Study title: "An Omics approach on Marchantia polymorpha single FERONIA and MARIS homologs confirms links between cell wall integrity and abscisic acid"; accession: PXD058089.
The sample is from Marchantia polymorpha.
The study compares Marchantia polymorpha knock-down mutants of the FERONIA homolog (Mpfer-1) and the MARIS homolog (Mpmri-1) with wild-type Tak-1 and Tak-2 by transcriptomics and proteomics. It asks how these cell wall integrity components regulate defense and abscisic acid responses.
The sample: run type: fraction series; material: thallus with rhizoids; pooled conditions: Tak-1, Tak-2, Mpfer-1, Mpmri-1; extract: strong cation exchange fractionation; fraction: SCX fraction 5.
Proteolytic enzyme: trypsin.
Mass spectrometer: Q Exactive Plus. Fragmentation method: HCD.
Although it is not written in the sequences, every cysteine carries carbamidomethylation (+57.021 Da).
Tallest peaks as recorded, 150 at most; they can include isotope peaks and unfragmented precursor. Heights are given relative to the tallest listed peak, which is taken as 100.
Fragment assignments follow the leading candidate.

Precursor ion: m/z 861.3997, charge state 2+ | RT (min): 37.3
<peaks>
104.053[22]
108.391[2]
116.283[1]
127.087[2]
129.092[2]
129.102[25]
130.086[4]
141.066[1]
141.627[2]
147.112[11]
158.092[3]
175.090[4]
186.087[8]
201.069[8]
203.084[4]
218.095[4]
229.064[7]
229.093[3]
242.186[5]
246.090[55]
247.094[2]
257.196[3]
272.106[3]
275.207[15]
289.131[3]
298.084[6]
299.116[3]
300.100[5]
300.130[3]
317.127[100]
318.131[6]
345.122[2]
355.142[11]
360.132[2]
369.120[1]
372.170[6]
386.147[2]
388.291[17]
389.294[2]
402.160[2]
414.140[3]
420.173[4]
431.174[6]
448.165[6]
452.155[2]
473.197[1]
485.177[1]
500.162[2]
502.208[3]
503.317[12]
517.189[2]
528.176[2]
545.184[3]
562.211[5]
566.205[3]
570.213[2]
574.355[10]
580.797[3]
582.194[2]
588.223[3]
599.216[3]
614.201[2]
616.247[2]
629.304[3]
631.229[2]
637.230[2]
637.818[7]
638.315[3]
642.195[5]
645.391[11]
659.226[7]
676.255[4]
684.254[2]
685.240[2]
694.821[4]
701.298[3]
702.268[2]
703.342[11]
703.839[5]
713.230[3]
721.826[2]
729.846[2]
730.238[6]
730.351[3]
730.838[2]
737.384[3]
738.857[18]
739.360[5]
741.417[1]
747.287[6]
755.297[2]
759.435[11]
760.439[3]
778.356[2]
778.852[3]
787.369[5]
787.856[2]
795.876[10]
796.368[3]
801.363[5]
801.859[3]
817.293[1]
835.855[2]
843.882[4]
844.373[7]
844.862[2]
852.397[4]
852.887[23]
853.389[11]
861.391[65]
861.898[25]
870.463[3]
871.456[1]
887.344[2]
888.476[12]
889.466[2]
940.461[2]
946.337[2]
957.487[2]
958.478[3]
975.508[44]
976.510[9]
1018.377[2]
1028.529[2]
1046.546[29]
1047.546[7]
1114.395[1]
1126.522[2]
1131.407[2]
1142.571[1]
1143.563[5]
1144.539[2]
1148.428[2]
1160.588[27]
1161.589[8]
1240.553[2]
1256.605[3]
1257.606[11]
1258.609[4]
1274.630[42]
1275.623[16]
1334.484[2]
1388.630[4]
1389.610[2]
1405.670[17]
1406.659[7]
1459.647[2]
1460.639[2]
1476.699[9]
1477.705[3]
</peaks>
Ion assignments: 104.05: imm. M, 129.10: y1-18, 130.09: y1-17, 147.11: y1, 158.09: internal NA-28, 175.09: internal AM-28, 186.09: internal NA, 203.08: internal AM, 218.10: a2, 229.06: b2-17, 229.09: internal NN, 242.19: internal LK, 246.09: b2, 247.09: b2 M+1, 257.20: y2-18, 275.21: y2, 289.13: a3, 299.12: b3-18, 300.10: b3-17, 300.13: internal NNA, 317.13: b3, 318.13: b3 M+1, 360.13: internal MNN, 388.29: y3, 389.29: y3 M+1, 402.16: internal NASE, 420.17: a4, 448.17: b4, 503.32: y4, 545.18: b5-17, 562.21: b5, 574.36: y5, 580.80: y11^2, 629.30: y12-17^2, 637.82: y12^2, 638.32: y12^2 M+1, 645.39: y6, 659.23: b6-17, 676.26: b6, 694.82: y13-17^2, 703.34: y13^2, 703.84: y13^2 M+1, 729.85: y14-18^2, 730.35: y14-17^2, 738.86: y14^2, 739.36: y14^2 M+1, 741.42: y7-18, 747.29: b7, 759.44: y7, 760.44: y7 M+1, 787.37: y15-17^2, 795.88: y15^2, 817.29: b8-17, 852.40: prec-18^2, 852.89: prec-17^2, 853.39: prec-17^2 M+1, 870.46: y8-18, 888.48: y8, 946.34: b9-17, 958.48: y9-17, 975.51: y9, 976.51: y9 M+1, 1028.53: y10-18, 1046.55: y10, 1047.55: y10 M+1, 1131.41: b11-17, 1142.57: y11-18, 1143.56: y11-17, 1160.59: y11, 1161.59: y11 M+1, 1257.61: y12-17, 1258.61: y12-17 M+1, 1274.63: y12, 1275.62: y12 M+1, 1405.67: y13, 1476.70: y14, 1477.71: y14 M+1
Interpretation: MNAMNNASENAADLKK
Match confidence: 99%
Theoretical neutral mass: 1720.7873 Da | Error: -1.4 ppm | Neutral mass: 1720.785 Da